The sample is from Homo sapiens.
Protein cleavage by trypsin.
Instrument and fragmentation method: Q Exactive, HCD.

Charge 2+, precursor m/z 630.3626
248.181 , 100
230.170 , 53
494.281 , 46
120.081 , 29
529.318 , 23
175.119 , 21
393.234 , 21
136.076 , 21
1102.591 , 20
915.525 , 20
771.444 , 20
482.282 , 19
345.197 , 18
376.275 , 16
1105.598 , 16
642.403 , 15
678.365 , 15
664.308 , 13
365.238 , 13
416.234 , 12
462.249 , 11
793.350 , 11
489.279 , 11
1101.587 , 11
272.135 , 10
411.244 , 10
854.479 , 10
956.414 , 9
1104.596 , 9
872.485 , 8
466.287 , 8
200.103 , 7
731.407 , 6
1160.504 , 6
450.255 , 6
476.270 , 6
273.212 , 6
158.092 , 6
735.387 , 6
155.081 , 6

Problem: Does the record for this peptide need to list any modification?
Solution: Yes, list a TMT 6/10/11-plex tag on the N-terminus.

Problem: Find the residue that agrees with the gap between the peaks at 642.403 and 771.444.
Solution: Delta = 129.041; match: glutamate (E) (residue mass 129.043).

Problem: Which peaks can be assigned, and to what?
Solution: y1+ 175.119 | y4+ 489.279 | y6+ 731.407 | y8+ 915.525 | b1+ 345.197 | b2+ 416.234 | b3+ 529.318 | b4+ 642.403 | b5+ 771.444 | b6+ 872.485 | y1-NH3+ 158.092 | y2-NH3+ 272.135 | b6-H2O+ 854.479 | intact tag 230.170

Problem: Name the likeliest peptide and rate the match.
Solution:
  [+229.1629]-DALLETVNR (99%)

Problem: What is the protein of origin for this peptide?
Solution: GRIP and coiled-coil domain-containing protein 2 (GCC2, Q8IWJ2), residues 531 to 539.

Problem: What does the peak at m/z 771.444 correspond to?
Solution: m/z 771.444 represents b5+, namely the first 5 residues (DALLE), charge 1+.

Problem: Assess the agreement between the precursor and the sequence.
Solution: Theory gives m/z 630.3615; the error is then +1.8 ppm.

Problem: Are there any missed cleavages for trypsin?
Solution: Count: 0.